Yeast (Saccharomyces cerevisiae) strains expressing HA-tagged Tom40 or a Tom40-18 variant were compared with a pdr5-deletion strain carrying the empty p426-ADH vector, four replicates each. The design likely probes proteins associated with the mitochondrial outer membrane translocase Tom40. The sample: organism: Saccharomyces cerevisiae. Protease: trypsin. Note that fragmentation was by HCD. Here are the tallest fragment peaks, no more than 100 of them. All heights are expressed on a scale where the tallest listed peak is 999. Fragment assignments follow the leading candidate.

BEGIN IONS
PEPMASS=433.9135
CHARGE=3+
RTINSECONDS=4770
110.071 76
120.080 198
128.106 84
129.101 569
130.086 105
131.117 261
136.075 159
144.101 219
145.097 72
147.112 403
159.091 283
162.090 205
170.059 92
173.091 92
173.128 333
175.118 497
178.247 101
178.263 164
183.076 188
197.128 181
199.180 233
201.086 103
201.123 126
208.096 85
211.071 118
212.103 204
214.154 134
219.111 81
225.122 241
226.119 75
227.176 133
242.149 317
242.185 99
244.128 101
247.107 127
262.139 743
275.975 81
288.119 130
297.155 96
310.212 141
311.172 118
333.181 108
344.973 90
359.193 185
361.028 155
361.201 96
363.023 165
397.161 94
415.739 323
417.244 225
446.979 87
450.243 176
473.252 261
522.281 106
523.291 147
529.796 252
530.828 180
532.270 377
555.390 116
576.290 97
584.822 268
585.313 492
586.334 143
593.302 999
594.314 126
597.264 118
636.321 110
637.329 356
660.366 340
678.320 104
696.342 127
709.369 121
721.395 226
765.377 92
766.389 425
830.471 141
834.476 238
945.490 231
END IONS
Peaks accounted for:
mz,ion
175.12,y1
214.15,a2
225.12,b2-NH3
242.15,b2
415.74,y7²⁺
417.24,y3
473.25,y8²⁺
529.80,y9²⁺
532.27,y4
584.82,y10-H2O²⁺
585.31,y10-NH3²⁺
660.37,y5
830.47,y7
945.49,y8
Call: LQLDGLKDIER
Confidence: confident, 99%
Competing matches: n/a
Mods: none
Elemental formula: C56H98N16O19
Precursor mass error: -0.6 ppm
Matched intensity: 26%
Backbone bonds with an ion: 7 of 10
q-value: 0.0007